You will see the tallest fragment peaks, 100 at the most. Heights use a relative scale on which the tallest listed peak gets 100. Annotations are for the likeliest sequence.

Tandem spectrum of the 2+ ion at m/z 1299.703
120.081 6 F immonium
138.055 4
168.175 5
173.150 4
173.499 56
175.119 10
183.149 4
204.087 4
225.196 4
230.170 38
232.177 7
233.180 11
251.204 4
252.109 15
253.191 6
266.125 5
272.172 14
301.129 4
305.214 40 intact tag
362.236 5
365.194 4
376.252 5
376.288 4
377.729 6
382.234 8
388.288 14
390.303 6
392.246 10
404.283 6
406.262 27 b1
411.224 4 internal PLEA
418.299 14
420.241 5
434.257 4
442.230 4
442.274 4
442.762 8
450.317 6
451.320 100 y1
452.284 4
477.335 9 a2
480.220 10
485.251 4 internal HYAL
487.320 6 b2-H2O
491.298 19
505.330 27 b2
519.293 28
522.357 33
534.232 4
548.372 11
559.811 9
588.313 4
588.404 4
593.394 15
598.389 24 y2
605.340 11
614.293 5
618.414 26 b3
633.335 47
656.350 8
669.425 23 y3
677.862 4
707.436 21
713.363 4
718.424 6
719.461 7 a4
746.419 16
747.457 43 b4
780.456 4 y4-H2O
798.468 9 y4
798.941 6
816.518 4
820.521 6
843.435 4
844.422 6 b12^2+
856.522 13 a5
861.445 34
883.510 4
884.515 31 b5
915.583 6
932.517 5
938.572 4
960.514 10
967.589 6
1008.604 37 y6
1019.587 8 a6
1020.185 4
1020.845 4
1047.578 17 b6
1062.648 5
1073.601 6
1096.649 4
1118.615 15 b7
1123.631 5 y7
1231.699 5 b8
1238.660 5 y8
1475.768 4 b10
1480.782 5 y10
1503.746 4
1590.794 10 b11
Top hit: (+304.21)-TVLEHYALEDDPLEAFK(+304.21), 0.99
Modified residues: a TMTpro tag on the N-terminus and a TMTpro tag on K17
Calculated monoisotopic mass: 2597.3874 Da
Explained intensity: 43%
Cleavages seen: 16 of 16
Observed mass: 2597.391 Da

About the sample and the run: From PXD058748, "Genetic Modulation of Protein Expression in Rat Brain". The sample derives from Rattus norvegicus. Sample conditions: material: whole brain. Digestion was done with trypsin. Mass spectrometer: Orbitrap Fusion. Fragmentation method: HCD.